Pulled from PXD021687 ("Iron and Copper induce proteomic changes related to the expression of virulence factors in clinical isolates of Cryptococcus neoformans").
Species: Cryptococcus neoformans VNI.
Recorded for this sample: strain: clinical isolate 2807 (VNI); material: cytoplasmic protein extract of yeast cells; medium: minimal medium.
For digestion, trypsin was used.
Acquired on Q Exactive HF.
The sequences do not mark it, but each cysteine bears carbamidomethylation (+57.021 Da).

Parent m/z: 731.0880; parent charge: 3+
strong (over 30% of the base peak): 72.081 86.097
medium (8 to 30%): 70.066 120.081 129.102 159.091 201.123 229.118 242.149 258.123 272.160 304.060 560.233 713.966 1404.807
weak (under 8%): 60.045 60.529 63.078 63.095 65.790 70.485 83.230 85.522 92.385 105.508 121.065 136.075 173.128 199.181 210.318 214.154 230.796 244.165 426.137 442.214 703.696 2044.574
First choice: SLALPGVDVFLQLPEVQPLR
Certainty: possible
Neutral mass: 2190.242 Da
Annotation: 60.045: a1, 70.066: imm P, 72.081: imm V, 86.097: imm L/I, 120.081: imm F, 173.128: a2, 201.123: b2, 214.154: internal LQ-CO, 229.118: internal EV, 242.149: internal LQ, 244.165: a3, 272.160: b3